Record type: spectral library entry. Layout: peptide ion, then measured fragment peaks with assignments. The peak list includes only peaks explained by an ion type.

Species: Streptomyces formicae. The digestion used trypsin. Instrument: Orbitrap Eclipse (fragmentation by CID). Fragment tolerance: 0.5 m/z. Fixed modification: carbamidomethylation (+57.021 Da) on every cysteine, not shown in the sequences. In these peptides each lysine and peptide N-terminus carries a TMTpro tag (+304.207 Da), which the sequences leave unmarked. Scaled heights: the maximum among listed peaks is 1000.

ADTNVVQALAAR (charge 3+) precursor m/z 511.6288
m_z:452.7 | intensity:1000 | label:b6²⁺
m_z:403.2 | intensity:945 | label:b5²⁺
m_z:629.4 | intensity:797 | label:y6
m_z:552.3 | intensity:742 | label:b8²⁺
m_z:430.3 | intensity:416 | label:y4
m_z:608.8 | intensity:415 | label:b9²⁺
m_z:317.2 | intensity:383 | label:y3
m_z:728.4 | intensity:350 | label:y7
m_z:805.4 | intensity:349 | label:b5
m_z:644.3 | intensity:339 | label:b10²⁺
m_z:706.4 | intensity:316 | label:b4
m_z:501.3 | intensity:305 | label:y5
m_z:364.7 | intensity:253 | label:y7²⁺
m_z:630.3 | intensity:252 | label:y6 M+1
m_z:246.1 | intensity:194 | label:y2
m_z:471.3 | intensity:127 | label:y9²⁺
m_z:729.4 | intensity:106 | label:y7 M+1
m_z:315.2 | intensity:105 | label:y6²⁺
m_z:904.5 | intensity:104 | label:b6
m_z:679.9 | intensity:93 | label:b11²⁺
m_z:431.3 | intensity:71 | label:y4 M+1
m_z:502.3 | intensity:70 | label:y5 M+1
m_z:806.3 | intensity:70 | label:b5 M+1
m_z:414.4 | intensity:56 | label:y8²⁺
m_z:175.0 | intensity:42 | label:y1
m_z:827.5 | intensity:29 | label:y8
m_z:516.8 | intensity:29 | label:b7²⁺
m_z:905.6 | intensity:28 | label:b6 M+1
Certainty: 0.99

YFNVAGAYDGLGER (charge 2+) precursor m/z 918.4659
m_z:1305.7 | intensity:1000 | label:b9
m_z:531.2 | intensity:797 | label:y5
m_z:1368.6 | intensity:509 | label:y13
m_z:1008.5 | intensity:306 | label:y10
m_z:828.4 | intensity:299 | label:b4
m_z:468.2 | intensity:260 | label:b1
m_z:729.4 | intensity:220 | label:b3
m_z:1221.5 | intensity:210 | label:y12
m_z:937.5 | intensity:175 | label:y9
m_z:1027.6 | intensity:167 | label:b7
m_z:1107.5 | intensity:164 | label:y11
m_z:1661.8 | intensity:146 | label:b13
m_z:899.3 | intensity:145 | label:b5
m_z:1306.6 | intensity:133 | label:b9 M+1
m_z:1288.5 | intensity:85 | label:b9-NH3
m_z:1190.6 | intensity:84 | label:b8
m_z:880.3 | intensity:78 | label:y8
m_z:615.4 | intensity:78 | label:b2
m_z:1662.7 | intensity:52 | label:b13 M+1
m_z:646.3 | intensity:48 | label:y6
m_z:809.4 | intensity:48 | label:y7
m_z:1362.7 | intensity:47 | label:b10
m_z:514.3 | intensity:41 | label:y5-NH3
m_z:440.2 | intensity:41 | label:a1
m_z:1475.7 | intensity:41 | label:b11
m_z:1289.4 | intensity:36 | label:b9-NH3 M+1
m_z:1204.5 | intensity:33 | label:y12-NH3
m_z:1476.9 | intensity:29 | label:b11 M+1
m_z:1222.4 | intensity:24 | label:y12 M+1
m_z:938.3 | intensity:23 | label:y9 M+1
m_z:1532.7 | intensity:21 | label:b12
m_z:730.3 | intensity:20 | label:b3 M+1
Certainty: 0.99

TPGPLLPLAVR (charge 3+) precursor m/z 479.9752
m_z:442.3 | intensity:1000 | label:b6²⁺
m_z:555.4 | intensity:711 | label:y5
m_z:385.8 | intensity:348 | label:b5²⁺
m_z:278.1 | intensity:208 | label:y5²⁺
m_z:556.3 | intensity:177 | label:y5 M+1
m_z:770.5 | intensity:131 | label:b5
m_z:883.6 | intensity:70 | label:b6
m_z:439.8 | intensity:60 | label:y8²⁺
m_z:668.4 | intensity:60 | label:y6
m_z:560.3 | intensity:52 | label:b3
m_z:406.3 | intensity:50 | label:b1
m_z:334.7 | intensity:43 | label:y6²⁺
m_z:345.2 | intensity:36 | label:y3
m_z:582.9 | intensity:22 | label:b9²⁺
m_z:771.4 | intensity:21 | label:b5 M+1
m_z:274.2 | intensity:16 | label:y2
m_z:884.6 | intensity:15 | label:b6 M+1
m_z:781.5 | intensity:12 | label:y7
Certainty: 0.99

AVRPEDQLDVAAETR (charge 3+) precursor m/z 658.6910
m_z:849.9 | intensity:1000 | label:b13²⁺
m_z:486.8 | intensity:879 | label:b6²⁺
m_z:646.4 | intensity:599 | label:y6
m_z:276.2 | intensity:482 | label:y2
m_z:1002.5 | intensity:385 | label:y9
m_z:785.4 | intensity:284 | label:b12²⁺
m_z:664.9 | intensity:278 | label:b9²⁺
m_z:1003.5 | intensity:134 | label:y9 M+1
m_z:647.3 | intensity:108 | label:y6 M+1
m_z:750.1 | intensity:106 | label:b11²⁺
m_z:714.4 | intensity:104 | label:b10²⁺
m_z:429.3 | intensity:94 | label:b5²⁺ or y8-NH3²⁺
m_z:614.4 | intensity:86 | label:b3-NH3
m_z:1343.7 | intensity:83 | label:y12
m_z:900.5 | intensity:78 | label:b14²⁺
m_z:761.3 | intensity:78 | label:y7
m_z:874.5 | intensity:42 | label:y8
m_z:476.2 | intensity:36 | label:y4
m_z:559.4 | intensity:34 | label:y10²⁺
m_z:376.2 | intensity:32 | label:b1
Certainty: 0.99

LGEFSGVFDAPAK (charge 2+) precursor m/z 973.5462
m_z:1256.6 | intensity:1000 | label:b9
m_z:690.4 | intensity:727 | label:y4
m_z:1327.7 | intensity:549 | label:b10
m_z:619.4 | intensity:474 | label:y3
m_z:994.6 | intensity:259 | label:b7
m_z:952.5 | intensity:248 | label:y6
m_z:1528.8 | intensity:179 | label:y12
m_z:1141.6 | intensity:151 | label:b8
m_z:451.3 | intensity:132 | label:y1
m_z:1342.7 | intensity:123 | label:y10
m_z:895.5 | intensity:122 | label:b6
m_z:1195.7 | intensity:119 | label:y9
m_z:604.4 | intensity:116 | label:b3
m_z:1108.7 | intensity:114 | label:y8
m_z:751.4 | intensity:114 | label:b4
m_z:805.4 | intensity:113 | label:y5
m_z:1495.7 | intensity:112 | label:b12
m_z:838.4 | intensity:102 | label:b5
m_z:1328.7 | intensity:99 | label:b10 M+1
m_z:418.3 | intensity:92 | label:b1
m_z:620.4 | intensity:62 | label:y3 M+1
m_z:964.6 | intensity:42 | label:p-H2O²⁺
m_z:1496.7 | intensity:35 | label:b12 M+1
m_z:1471.7 | intensity:35 | label:y11
m_z:522.4 | intensity:28 | label:y2
m_z:1051.6 | intensity:28 | label:y7
m_z:475.4 | intensity:27 | label:b2
m_z:1343.7 | intensity:26 | label:y10 M+1
m_z:1142.6 | intensity:25 | label:b8 M+1
m_z:995.6 | intensity:25 | label:b7 M+1
m_z:820.4 | intensity:25 | label:b5-H2O
m_z:390.3 | intensity:20 | label:a1
m_z:1196.6 | intensity:20 | label:y9 M+1
m_z:877.5 | intensity:20 | label:b6-H2O
m_z:1424.8 | intensity:16 | label:b11
Certainty: 0.99